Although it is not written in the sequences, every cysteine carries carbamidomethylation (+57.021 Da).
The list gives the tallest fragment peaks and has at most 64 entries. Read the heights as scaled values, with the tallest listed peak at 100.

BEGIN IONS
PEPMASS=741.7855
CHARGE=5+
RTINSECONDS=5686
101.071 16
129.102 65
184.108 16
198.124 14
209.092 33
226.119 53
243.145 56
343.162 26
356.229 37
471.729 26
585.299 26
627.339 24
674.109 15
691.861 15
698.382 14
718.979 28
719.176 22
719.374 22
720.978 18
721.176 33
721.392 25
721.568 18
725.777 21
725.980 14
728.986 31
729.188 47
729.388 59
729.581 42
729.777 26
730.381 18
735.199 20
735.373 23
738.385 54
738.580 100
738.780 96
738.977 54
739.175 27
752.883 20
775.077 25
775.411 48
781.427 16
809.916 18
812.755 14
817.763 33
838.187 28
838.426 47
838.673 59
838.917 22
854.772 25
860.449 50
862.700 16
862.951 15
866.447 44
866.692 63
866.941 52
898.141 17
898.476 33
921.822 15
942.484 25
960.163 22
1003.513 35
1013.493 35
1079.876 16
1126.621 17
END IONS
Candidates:
#1 NKLNDLEDALQQAKEDLARLLRDYQELM[Oxidation]NTK, 90%
Modifications: oxidation on M28 | Formula: C157H262N46O55S | Precursor mass error: +1.9 ppm | Backbone bonds with an ion: 12 of 30
Matched peaks: {"imm(Q)": 101.071, "y1-H2O": 129.102, "b2-NH3": 226.119, "b2": 243.145, "int(LND)": 343.162, "b3": 356.229, "b8^2": 471.729, "b5": 585.299, "y15^3": 627.339, "b6": 698.382, "y30^5": 718.979, "y30^5 M+1": 719.176, "y30^5 M+2": 719.374, "parent-CH4SO^5": 728.986, "parent-CH4SO^5 M+1": 729.188, "parent-CH4SO^5 M+2": 729.388, "parent-NH3^5": 738.385, "parent-NH3^5 M+1": 738.580, "parent-NH3^5 M+2": 738.780, "parent-NH3^5 M+3": 738.977, "y19^3": 775.077, "y19^3 M+1": 775.411, "y20^3": 817.763, "y21^3": 860.449, "y22^3": 898.141, "y22^3 M+1": 898.476, "y23^3": 921.822, "y24^3": 960.163, "b9": 1013.493}

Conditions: Sample origin: Homo sapiens. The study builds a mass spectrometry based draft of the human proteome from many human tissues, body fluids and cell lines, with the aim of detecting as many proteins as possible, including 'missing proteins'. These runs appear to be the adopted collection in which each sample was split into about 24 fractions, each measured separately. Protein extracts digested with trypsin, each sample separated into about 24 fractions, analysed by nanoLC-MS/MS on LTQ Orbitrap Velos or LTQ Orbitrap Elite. Digestion was done with trypsin. MS2 fragmentation method: HCD.